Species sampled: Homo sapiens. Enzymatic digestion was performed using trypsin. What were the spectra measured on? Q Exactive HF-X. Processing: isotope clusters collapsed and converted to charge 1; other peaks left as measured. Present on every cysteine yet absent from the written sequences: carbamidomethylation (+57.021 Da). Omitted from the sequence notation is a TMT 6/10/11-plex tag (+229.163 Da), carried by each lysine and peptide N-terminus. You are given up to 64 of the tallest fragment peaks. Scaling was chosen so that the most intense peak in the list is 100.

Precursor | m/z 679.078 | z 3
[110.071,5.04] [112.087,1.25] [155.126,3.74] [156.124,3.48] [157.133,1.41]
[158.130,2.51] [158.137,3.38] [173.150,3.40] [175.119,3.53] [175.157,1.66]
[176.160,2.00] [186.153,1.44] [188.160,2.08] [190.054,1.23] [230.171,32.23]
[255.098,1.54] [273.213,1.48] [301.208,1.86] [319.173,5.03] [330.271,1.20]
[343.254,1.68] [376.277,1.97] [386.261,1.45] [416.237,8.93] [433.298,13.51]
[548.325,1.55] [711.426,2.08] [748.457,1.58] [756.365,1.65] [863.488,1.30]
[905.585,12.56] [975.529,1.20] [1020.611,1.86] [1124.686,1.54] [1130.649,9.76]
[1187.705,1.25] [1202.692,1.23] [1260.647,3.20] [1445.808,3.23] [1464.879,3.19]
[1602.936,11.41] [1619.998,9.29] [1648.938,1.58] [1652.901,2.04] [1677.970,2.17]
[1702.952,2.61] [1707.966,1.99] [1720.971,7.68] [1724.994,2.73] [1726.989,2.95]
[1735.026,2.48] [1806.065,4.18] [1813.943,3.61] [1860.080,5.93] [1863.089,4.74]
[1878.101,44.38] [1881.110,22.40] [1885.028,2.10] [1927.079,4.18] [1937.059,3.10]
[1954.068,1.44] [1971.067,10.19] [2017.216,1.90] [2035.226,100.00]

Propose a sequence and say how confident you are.
ADIKEDKDGK
Est. probability: 0.99
Not ruled out: n/a

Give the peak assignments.
230.171 [intact tag] | 273.213 [a1+] | 301.208 [b1+] | 376.277 [y1+] | 416.237 [b2+] | 433.298 [y2+] | 548.325 [y3+] | 905.585 [y4+] | 1020.611 [y5+] | 1130.649 [b6+] | 1602.936 [b8+] | 1619.998 [y8+] | 1735.026 [y9+] | 2035.226 [prec+]

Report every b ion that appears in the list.
b1, b2, b6 and b8.

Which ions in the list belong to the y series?
y1, y2, y3, y4, y5, y8 and y9.

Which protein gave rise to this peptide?
Myelin expression factor 2 (MYEF2, Q9P2K5), residues 262 to 271.